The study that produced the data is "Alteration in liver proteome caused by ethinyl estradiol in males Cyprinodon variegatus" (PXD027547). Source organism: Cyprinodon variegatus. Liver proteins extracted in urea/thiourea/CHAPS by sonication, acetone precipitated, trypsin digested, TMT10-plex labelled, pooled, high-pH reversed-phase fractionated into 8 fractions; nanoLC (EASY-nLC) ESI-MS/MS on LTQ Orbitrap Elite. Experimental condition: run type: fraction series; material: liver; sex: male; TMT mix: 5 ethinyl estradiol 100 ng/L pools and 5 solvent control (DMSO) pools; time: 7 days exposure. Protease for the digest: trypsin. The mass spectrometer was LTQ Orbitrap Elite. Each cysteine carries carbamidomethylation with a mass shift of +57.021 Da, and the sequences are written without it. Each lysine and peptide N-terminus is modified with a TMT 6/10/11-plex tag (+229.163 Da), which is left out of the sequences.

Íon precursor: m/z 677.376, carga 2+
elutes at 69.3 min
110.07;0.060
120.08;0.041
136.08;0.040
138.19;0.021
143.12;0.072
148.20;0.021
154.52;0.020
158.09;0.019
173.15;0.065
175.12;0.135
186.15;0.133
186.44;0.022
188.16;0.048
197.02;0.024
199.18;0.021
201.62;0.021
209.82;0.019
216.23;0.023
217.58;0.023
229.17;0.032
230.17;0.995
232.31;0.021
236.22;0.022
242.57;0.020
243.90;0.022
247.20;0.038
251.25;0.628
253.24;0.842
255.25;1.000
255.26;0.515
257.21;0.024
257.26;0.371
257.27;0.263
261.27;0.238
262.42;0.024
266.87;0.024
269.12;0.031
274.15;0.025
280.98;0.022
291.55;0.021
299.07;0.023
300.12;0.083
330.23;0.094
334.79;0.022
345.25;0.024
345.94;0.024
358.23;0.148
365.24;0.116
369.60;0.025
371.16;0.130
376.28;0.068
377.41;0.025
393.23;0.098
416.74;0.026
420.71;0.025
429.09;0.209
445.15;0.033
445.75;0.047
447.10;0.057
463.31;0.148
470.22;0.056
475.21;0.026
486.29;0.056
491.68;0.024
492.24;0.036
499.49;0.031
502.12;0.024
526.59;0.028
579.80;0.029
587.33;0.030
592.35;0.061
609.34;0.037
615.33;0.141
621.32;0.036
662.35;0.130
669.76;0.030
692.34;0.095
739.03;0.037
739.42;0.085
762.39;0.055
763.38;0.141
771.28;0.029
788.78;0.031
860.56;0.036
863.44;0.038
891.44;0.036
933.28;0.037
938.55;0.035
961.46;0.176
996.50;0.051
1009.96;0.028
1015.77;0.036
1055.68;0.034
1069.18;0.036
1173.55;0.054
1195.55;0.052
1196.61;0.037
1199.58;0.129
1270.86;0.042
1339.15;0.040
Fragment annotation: {"y1": 376.28, "y2": 463.31, "y3": 592.35, "y4": 739.42, "b1": 358.23, "b2": 486.29, "b3": 615.33, "b4": 762.39, "b5": 891.44, "a1": 330.23, "a3": 587.33, "a5": 863.44, "imm F": 120.08, "intact tag": 230.17}
Leading candidate: QQEFESK (prob. 0.90)
Mods: only the fixed ones
Elemental formula: C54[13C]8H98N12[15N]2O19
Matched intensity: 21%
Bonds covered: 6 of 6
Precursor neutral mass: 1352.737 Da